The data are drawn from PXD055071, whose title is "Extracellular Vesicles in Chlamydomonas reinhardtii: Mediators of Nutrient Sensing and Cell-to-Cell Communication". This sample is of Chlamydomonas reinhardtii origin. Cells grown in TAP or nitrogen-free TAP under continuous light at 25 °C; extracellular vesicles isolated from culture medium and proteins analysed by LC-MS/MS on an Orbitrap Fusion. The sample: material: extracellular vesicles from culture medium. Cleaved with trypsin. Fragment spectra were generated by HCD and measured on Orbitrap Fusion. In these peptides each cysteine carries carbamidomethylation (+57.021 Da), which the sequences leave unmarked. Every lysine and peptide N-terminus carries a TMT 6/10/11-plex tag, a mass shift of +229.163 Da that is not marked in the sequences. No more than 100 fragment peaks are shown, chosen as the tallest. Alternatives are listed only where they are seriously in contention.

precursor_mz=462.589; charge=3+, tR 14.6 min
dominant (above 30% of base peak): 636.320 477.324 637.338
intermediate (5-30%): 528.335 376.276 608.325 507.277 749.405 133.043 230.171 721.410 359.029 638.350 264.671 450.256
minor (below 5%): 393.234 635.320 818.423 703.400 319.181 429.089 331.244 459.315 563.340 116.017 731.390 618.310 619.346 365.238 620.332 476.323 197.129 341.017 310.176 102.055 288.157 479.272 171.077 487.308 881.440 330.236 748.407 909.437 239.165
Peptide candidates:
#1 YGGELCTK (prob. 0.99)
Theoretical neutral mass: 1384.7426 Da | Explained intensity: 72% | Measured neutral mass: 1384.745 Da | Residues the ladder does not order: none
Ion assignments: 102.06 [immonium E], 133.04 [immonium C(cam)], 230.17 [tag ion], 239.17 [y2^2+], 310.18 [y3-H2O^2+], 319.18 [y3^2+], 365.24 [a1], 376.28 [y1], 393.23 [b1], 450.26 [b2], 459.32 [y2-H2O], 477.32 [y2], 507.28 [b3], 608.33 [a4], 618.31 [b4-H2O], 619.35 [y3-H2O], 620.33 [y3-NH3], 636.32 [b4], 721.41 [a5], 731.39 [b5-H2O], 749.41 [b5], 881.44 [a6], 909.44 [b6]